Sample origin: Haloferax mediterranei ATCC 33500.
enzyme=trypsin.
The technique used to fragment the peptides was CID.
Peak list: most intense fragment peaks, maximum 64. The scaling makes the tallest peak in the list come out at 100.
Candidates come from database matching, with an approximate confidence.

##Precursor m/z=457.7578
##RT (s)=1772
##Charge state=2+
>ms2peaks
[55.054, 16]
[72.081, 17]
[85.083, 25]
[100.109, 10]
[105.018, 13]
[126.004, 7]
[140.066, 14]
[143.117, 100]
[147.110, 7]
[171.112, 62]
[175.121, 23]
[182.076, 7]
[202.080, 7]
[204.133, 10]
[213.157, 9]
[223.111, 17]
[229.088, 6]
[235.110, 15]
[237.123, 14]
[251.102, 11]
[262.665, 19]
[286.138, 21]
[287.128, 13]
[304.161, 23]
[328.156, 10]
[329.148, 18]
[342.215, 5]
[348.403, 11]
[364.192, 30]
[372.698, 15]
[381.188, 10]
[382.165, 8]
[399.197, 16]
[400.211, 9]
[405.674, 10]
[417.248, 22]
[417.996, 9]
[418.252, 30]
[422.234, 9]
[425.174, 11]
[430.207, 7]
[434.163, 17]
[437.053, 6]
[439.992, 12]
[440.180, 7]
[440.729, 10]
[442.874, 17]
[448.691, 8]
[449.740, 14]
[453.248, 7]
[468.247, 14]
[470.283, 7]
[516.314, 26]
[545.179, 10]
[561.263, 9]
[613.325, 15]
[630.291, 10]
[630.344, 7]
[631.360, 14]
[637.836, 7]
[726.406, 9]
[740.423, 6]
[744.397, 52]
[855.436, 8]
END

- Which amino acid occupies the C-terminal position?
  R, that is, arginine.

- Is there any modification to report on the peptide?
  No, none.

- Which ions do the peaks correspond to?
  imm. V = 72.081, a2 = 143.117, b2 = 171.112, y1 = 175.121, int VL = 213.157, y2 = 304.161, y6-NH3(2+) = 364.192, y6(2+) = 372.698, b4-H2O = 381.188, b4-NH3 = 382.165, b4 = 399.197, y3-NH3 = 400.211, y3 = 417.248, y7(2+) = 422.234, y4 = 516.314, y5-NH3 = 613.325, y6 = 744.397

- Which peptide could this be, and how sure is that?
  AVNNVLER
Conf.: very strong

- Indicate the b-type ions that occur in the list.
  b2 and b4.

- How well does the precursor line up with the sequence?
  The error is +3.2 ppm relative to the theoretical m/z of 457.7563.